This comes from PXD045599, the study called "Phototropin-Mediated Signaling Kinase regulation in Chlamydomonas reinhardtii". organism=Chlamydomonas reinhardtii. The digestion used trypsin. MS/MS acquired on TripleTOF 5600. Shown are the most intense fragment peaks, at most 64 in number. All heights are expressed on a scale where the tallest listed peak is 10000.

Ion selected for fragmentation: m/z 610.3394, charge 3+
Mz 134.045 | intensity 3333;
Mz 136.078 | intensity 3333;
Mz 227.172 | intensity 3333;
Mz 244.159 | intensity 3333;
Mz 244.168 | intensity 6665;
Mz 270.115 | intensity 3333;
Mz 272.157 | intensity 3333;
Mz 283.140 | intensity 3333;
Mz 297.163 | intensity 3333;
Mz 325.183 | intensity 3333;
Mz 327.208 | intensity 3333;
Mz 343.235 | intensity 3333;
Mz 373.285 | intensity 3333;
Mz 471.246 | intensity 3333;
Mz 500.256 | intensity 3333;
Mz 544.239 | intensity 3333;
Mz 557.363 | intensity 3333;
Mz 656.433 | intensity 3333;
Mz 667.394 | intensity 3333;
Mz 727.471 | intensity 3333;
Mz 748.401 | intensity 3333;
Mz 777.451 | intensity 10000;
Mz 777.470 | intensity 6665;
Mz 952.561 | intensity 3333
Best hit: AGSSSGPLYGPGAAVTIVPK [very likely, 90%]
Monoisotopic mass: 1827.9731 Da
Backbone bonds with an ion: 6 of 19
Measured neutral mass: 1827.996 Da
Fragment annotation: 136.078 Imm-Y; 244.168 y2; 283.140 internal-GPGA; 343.235 y3; 544.239 b7; 557.363 y5; 656.433 y6; 727.471 y7